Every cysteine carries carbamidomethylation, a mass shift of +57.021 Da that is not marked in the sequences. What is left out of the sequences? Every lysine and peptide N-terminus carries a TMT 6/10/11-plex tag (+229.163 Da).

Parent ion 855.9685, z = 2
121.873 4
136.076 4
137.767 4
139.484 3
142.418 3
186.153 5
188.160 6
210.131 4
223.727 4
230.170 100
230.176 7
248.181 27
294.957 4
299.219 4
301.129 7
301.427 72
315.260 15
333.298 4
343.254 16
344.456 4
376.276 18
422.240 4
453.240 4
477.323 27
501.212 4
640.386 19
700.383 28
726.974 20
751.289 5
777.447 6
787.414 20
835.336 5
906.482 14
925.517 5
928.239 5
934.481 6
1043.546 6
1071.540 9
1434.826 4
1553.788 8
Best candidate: LGNADSFHYTK
Match probability: 0.99
Mods: only the fixed ones; Chemical formula: C72[13C]8H121N17[15N]2O22; Precursor error: +4.8 ppm; Backbone bonds with an ion: 7 of 10; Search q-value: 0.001; Protein's organism: Mus musculus; Precursor neutral mass: 1709.922 Da; Residues the ladder does not order: G2-D5
Explained peaks: {"376.276": "y_1 +K", "477.323": "y_2 +T", "640.386": "y_3 +Y", "777.447": "y_4 +H", "343.254": "b_1 +L", "700.383": "b_5", "787.414": "b_6 +S", "934.481": "b_7 +F", "1071.540": "b_8 +H", "315.260": "a_1", "1043.546": "a_8", "136.076": "imm. Y", "230.170": "whole tag"}

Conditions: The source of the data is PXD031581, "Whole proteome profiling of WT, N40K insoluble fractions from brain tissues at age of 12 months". Sampled organism(s): Mus musculus. Sample details: run type: fraction series; material: hippocampus; time: 12 months of age; extract: RIPA-insoluble fraction (8 M urea, 2% SDS); tmt mix: wild type and N40K transgenic; fraction: 15. Enzyme used for proteolysis: trypsin. The measurements used Q Exactive HF as the mass spectrometer and HCD for fragmentation.